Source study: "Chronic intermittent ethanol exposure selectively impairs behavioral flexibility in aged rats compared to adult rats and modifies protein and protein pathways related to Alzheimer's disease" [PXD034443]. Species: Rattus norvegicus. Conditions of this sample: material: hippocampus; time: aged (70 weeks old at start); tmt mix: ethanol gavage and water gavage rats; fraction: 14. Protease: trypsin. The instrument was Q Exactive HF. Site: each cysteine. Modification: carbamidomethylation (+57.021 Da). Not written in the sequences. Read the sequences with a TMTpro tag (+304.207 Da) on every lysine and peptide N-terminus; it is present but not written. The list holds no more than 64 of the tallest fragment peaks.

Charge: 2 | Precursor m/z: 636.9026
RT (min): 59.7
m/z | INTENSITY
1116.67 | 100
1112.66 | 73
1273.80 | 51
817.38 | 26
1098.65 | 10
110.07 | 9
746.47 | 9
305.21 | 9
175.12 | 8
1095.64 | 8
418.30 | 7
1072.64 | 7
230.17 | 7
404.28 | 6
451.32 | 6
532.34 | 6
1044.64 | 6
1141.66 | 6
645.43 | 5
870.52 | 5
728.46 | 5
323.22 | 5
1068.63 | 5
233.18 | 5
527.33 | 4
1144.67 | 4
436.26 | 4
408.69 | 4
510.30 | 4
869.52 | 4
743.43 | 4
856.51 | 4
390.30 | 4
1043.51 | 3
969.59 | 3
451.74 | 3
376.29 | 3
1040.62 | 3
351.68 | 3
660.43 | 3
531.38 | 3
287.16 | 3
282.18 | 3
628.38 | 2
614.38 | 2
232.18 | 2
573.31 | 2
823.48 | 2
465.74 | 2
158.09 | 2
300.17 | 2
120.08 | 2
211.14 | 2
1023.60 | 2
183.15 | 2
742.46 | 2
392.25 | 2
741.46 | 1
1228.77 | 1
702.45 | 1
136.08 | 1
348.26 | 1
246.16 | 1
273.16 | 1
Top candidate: VQLTPLAAR (highly likely)
Modifications: only the fixed ones
Formula: C51[13C]7H102N14[15N]2O15
Calculated monoisotopic mass: 1271.7886 Da
Precursor mass error: +1.6 ppm
Bond coverage: 6 of 8
Source protein: Immunoglobulin superfamily containing leucine-rich repeat protein 2 (Islr2, M0R4G0)
Observed mass: 1271.791 Da
Assigned peaks:
y1: 175.12
y2: 246.16
y5: 527.33
y6: 628.38
y7: 741.46
y8: 869.52
b1: 404.28
b2: 532.34
b3: 645.43
b4: 746.47
y1-NH3: 158.09
y3-NH3: 300.17
y5-NH3: 510.30
b4-H2O: 728.46
a1: 376.29
cleaved tag: 305.21